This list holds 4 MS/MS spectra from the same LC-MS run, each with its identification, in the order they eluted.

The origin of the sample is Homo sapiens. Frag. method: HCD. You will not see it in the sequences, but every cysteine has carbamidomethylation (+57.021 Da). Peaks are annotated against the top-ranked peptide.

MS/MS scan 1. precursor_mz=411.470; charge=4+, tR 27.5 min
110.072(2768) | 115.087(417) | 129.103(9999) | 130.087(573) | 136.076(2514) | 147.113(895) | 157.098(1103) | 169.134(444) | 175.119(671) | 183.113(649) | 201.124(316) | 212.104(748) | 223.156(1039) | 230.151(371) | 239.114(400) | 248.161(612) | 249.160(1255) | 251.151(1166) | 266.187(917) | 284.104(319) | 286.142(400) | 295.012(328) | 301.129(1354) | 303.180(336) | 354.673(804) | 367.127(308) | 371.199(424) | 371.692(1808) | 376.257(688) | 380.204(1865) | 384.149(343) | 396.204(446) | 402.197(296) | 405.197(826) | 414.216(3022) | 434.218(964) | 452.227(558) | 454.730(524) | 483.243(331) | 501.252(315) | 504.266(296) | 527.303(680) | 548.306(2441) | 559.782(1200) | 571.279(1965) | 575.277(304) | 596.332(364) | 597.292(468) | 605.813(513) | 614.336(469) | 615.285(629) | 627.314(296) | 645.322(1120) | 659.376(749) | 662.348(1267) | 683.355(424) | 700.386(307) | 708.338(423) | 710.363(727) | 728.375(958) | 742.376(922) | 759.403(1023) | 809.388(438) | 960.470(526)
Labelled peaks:
147.113 → y1
248.161 → y2
376.257 → y3
548.306 → y5
662.348 → y6
759.403 → y7
380.204 → y7++
960.470 → y9
605.813 → y11++
157.098 → b2
130.087 → y1-NH3
230.151 → y2-H2O
645.322 → y6-NH3
742.376 → y7-NH3
371.199 → y7-H2O++
371.692 → y7-NH3++
129.103 → a2
183.113 → int(IS-H2O)
201.124 → int(IS)
212.104 → int(NP)
223.156 → int(HI-CO)
251.151 → int(HI)
301.129 → int(YH)
402.197 → int(GDKT)
414.216 → int(LYH)
452.227 → int(HISN)
527.303 → int(LYHI)
110.072 → H immonium
136.076 → Y immonium
Proposed sequence: GVLYHISNPNGDKTK, 99%
Chemical formula: C72H115N21O23
Taxon: Homo sapiens
Measured neutral mass: 1641.851 Da

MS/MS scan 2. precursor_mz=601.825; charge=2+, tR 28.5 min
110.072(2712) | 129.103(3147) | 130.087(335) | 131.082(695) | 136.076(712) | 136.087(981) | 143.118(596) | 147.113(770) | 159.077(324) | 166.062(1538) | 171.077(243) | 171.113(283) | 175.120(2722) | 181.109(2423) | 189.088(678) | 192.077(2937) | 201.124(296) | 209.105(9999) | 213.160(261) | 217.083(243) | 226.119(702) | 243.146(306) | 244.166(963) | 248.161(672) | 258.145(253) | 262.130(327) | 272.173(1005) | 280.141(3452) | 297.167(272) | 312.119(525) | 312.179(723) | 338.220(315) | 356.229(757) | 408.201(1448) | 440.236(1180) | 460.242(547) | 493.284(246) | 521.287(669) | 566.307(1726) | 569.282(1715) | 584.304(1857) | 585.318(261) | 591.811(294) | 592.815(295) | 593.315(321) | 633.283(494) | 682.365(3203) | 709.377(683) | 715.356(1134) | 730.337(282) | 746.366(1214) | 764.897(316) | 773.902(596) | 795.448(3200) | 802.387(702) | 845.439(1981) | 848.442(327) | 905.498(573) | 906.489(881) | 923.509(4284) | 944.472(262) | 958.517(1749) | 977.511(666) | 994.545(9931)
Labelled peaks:
175.120 → y1
312.179 → y2
440.236 → y3
569.282 → y4
682.365 → y5
795.448 → y6
923.509 → y7
994.545 → y8
566.307 → y9++
209.105 → b2
280.141 → b3
408.201 → b4
521.287 → b5
905.498 → y7-H2O
906.489 → y7-NH3
977.511 → y8-NH3
262.130 → b3-H2O
181.109 → a2
592.815 → p-H2O++
593.315 → p-NH3++
110.072 → H immonium
Proposed sequence: AHAQLLEQHR, 99%
Chemical formula: C51H83N19O15
Taxon: Homo sapiens
Measured neutral mass: 1201.635 Da

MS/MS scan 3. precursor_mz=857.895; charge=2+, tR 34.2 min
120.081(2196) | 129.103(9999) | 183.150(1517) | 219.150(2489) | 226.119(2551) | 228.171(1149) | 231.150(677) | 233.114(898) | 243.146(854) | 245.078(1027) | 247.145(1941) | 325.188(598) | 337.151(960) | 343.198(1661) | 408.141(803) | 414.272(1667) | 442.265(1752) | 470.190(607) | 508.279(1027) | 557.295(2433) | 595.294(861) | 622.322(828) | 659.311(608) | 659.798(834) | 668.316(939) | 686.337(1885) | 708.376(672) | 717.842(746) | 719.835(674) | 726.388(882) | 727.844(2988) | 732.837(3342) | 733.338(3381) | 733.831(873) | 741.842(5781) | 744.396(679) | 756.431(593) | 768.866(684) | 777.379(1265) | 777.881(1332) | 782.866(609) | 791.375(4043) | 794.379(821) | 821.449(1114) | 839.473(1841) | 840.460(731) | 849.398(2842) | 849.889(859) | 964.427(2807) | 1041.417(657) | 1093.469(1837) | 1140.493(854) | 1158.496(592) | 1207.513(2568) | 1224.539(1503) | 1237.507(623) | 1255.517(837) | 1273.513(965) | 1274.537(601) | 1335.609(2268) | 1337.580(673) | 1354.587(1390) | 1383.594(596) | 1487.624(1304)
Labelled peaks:
233.114 → y2
508.279 → y4
622.322 → y5
1158.496 → y9
1273.513 → y10
1487.624 → y12
228.171 → b2
343.198 → b3
442.265 → b4
557.295 → b5
686.337 → b6
849.398 → b7
964.427 → b8
1093.469 → b9
1207.513 → b10
1335.609 → b11
741.842 → b12++
791.375 → b13++
1140.493 → y9-H2O
1255.517 → y10-H2O
1354.587 → y11-H2O
325.188 → b3-H2O
659.798 → b11-NH3++
732.837 → b12-H2O++
782.866 → b13-NH3++
414.272 → a4
219.150 → int(FV-CO)
243.146 → int(NK)
245.078 → int(DE)
247.145 → int(FV)
408.141 → int(DEY)
120.081 → F immonium
733.338 → b12-H2O++ iso1
Proposed sequence: KVDVDEYDENKFVD, 99%
Chemical formula: C75H111N17O29
Taxon: Homo sapiens
Measured neutral mass: 1713.775 Da

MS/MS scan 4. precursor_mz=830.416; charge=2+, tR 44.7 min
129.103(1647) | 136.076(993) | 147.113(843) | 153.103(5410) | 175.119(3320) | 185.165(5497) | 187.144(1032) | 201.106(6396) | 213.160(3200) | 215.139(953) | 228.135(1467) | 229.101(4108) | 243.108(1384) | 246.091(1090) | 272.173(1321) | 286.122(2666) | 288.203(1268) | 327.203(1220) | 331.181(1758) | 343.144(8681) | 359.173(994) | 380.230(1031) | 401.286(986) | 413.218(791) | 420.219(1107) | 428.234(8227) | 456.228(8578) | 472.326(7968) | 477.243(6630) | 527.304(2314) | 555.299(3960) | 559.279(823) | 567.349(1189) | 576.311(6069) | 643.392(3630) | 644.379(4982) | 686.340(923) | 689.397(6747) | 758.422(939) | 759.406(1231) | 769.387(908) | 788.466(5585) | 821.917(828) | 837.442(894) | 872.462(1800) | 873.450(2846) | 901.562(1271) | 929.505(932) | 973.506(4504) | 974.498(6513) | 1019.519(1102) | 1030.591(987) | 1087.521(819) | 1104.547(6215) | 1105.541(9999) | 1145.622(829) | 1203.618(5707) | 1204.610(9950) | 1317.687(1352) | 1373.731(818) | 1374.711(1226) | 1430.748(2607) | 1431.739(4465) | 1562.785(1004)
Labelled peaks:
175.119 → y1
288.203 → y2
401.286 → y3
472.326 → y4
644.379 → y6
759.406 → y7
873.450 → y8
974.498 → y9
1105.541 → y10
1204.610 → y11
1317.687 → y12
1374.711 → y13
1431.739 → y14
1562.785 → y15
229.101 → b2
286.122 → b3
343.144 → b4
456.228 → b5
555.299 → b6
686.340 → b7
1087.521 → y10-H2O
769.387 → b8-H2O
201.106 → a2
428.234 → a5
527.304 → a6
185.165 → int(IV-CO)
213.160 → int(IV)
228.135 → int(GGI)
246.091 → int(MGG)
327.203 → int(GGIV)
Proposed sequence: PMGGIVMTNDGN(deam)AILR, 95% / PMGGIVMTN(deam)DGNAILR, 5%
Localization is not certain.
Chemical formula: C69H118N20O23S2
Taxon: Homo sapiens
Measured neutral mass: 1658.817 Da